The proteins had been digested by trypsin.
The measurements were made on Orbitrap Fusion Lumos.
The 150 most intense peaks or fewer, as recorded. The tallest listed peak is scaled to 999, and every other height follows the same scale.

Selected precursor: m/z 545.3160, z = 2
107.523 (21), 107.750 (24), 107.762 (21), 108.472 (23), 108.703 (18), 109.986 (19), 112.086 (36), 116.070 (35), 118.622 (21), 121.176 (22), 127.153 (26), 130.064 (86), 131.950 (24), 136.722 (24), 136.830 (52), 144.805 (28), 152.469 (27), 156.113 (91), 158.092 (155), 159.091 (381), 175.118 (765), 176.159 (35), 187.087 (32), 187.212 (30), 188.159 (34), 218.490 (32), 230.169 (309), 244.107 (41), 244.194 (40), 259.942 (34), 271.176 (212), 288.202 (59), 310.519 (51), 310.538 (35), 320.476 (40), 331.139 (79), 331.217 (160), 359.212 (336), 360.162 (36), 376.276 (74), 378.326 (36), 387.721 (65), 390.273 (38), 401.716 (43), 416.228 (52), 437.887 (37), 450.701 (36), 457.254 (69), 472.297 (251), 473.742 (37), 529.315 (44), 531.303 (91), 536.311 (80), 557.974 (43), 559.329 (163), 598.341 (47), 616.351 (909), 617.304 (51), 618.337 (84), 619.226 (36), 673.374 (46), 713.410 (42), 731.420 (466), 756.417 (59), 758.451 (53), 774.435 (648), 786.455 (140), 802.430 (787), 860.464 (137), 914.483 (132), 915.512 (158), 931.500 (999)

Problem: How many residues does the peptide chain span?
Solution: Peptide length = 7 residues.

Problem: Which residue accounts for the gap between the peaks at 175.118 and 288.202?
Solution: Gap 113.084: leucine or isoleucine (L/I), residue mass 113.084.

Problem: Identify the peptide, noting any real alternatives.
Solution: [+229.1629]-ELSGWLR
Conf.: 98%
Could also be: none in contention

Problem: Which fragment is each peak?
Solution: 616.351: b(4), 802.430: b(5), 175.118: y(1), 774.435: a(5), 731.420: y(6), 159.091: W immonium, 359.212: b(1), 230.169: whole tag, 472.297: b(2), 271.176: y(2)-NH3, 559.329: b(3), 331.217: a(1), 915.512: b(6), 158.092: y(1)-NH3, 531.303: y(4), 618.337: y(5), 536.311: precursor-H2O²⁺, 331.139: internal-SGW, 457.254: y(3)-NH3, 288.202: y(2), 598.341: b(4)-H2O, 713.410: y(6)-H2O, 244.107: internal-GW, 112.086: R-NH3 immonium

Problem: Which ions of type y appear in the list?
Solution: y1, y2, y4, y5 and y6.

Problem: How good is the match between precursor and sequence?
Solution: The calculated m/z comes out at 545.3163, for an error of -0.6 ppm.

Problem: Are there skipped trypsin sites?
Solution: No.